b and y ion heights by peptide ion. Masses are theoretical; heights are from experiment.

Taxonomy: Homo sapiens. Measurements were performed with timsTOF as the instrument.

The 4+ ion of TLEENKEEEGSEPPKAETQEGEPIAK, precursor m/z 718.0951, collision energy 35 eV
218.150 <40%> <y2> / 344.182 <22%> <b3> / 428.287 <88%> <y4> / 436.230 <93%> <y8++> / 473.224 <33%> <b4> / 487.227 <47%> <b8++>
551.749 <53%> <b9++> / 557.329 <35%> <y5> / 586.793 <36%> <y11++> / 614.351 <100%> <y6> / 688.297 <68%> <b12++> / 699.367 <42%> <y13++>
715.362 <32%> <b6> / 743.393 <56%> <y7> / 747.894 <80%> <y14++> / 812.415 <61%> <y15++> / 844.405 <35%> <b7> / 855.931 <79%> <y16++>
871.452 <49%> <y8> / 884.442 <58%> <y17++> / 948.963 <33%> <y18++> / 949.437 <39%> <b17++> / 972.500 <40%> <y9> / 973.447 <64%> <b8>
1078.005 <39%> <y20++> / 1101.542 <23%> <y10> / 1102.490 <23%> <b9> / 1157.022 <32%> <b21++> / 1159.511 <18%> <b10> / 1172.579 <22%> <y11>
1246.543 <34%> <b11> / 1375.586 <23%> <b12> / 1397.727 <22%> <y13>

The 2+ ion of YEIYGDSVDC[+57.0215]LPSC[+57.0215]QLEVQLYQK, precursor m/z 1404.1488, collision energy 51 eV
438.235 <100%> <y3> / 626.282 <32%> <b5> / 741.309 <66%> <b6> / 907.488 <100%> <y7> / 1020.572 <60%> <y8> / 1315.551 <51%> <b11>
1492.746 <74%> <y12>

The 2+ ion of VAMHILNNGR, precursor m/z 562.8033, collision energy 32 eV
346.183 <15%> <y3> / 439.212 <41%> <b4> / 460.226 <15%> <y4> / 552.296 <15%> <b5> / 573.310 <100%> <y5> / 665.380 <42%> <b6>
686.394 <64%> <y6> / 823.453 <100%> <y7> / 893.466 <26%> <b8> / 950.488 <23%> <b9> / 954.494 <23%> <y8> / 1025.531 <29%> <y9>

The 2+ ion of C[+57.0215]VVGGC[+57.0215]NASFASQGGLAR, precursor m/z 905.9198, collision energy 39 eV
260.106 <58%> <b2> / 688.374 <35%> <y7> / 906.479 <100%> <y9> / 993.511 <31%> <y10> / 1064.548 <63%> <y11> / 1395.578 <31%> <b14>

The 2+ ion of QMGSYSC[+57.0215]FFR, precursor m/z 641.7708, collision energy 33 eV
260.106 <96%> <b2> / 322.187 <100%> <y2> / 469.256 <62%> <y3> / 629.286 <84%> <y4> / 716.318 <61%> <y5> / 879.382 <61%> <y6>
966.414 <61%> <y7> / 1023.435 <41%> <y8> / 1108.423 <50%> <b9> / 1154.476 <57%> <y9>

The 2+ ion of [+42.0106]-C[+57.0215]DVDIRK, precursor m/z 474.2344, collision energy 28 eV
318.075 <35%> <b2> / 416.298 <52%> <y3> / 417.144 <53%> <b3> / 531.325 <89%> <y4> / 532.171 <38%> <b4> / 630.393 <100%> <y5>
745.420 <69%> <y6> / 801.356 <23%> <b6>

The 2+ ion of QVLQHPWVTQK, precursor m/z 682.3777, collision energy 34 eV
228.134 <57%> <b2> / 341.218 <24%> <b3> / 376.219 <100%> <y3> / 469.277 <33%> <b4> / 475.287 <48%> <y4> / 606.336 <33%> <b5>
661.367 <21%> <y5> / 703.389 <26%> <b6> / 758.420 <84%> <y6> / 889.468 <29%> <b7> / 895.478 <39%> <y7> / 988.536 <28%> <b8>
1023.537 <32%> <y8> / 1136.621 <24%> <y9> / 1217.643 <15%> <b10>

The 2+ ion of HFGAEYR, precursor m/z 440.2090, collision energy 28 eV
285.135 <9%> <b2> / 338.182 <21%> <y2> / 342.156 <12%> <b3> / 538.262 <10%> <y4> / 542.236 <10%> <b5> / 595.283 <100%> <y5>
742.352 <79%> <y6>

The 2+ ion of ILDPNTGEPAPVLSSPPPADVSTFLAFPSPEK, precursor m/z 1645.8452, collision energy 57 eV
557.293 <44%> <y5> / 654.346 <59%> <b6> / 840.410 <32%> <b8> / 1008.500 <68%> <b10> / 1035.551 <100%> <y9> / 1204.621 <46%> <b12>
1404.737 <59%> <b14> / 1491.769 <51%> <b15>

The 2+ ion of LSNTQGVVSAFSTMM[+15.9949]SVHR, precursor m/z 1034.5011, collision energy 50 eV
312.178 <84%> <y2> / 411.246 <62%> <y3> / 416.214 <43%> <b4> / 498.278 <57%> <y4> / 544.273 <50%> <b5> / 700.362 <80%> <b7>
776.354 <34%> <y6> / 799.431 <100%> <b8> / 877.402 <51%> <y7> / 957.500 <54%> <b10> / 964.434 <41%> <y8> / 1111.502 <43%> <y9>
1182.539 <30%> <y10> / 1269.571 <36%> <y11> / 1368.640 <32%> <y12>

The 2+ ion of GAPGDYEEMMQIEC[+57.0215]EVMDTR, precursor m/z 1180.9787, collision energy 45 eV
276.167 <99%> <y2> / 391.194 <100%> <y3> / 522.234 <68%> <y4> / 950.356 <77%> <b9> / 1039.418 <27%> <y8> / 1081.396 <63%> <b10>
1152.502 <45%> <y9> / 1280.561 <89%> <y10>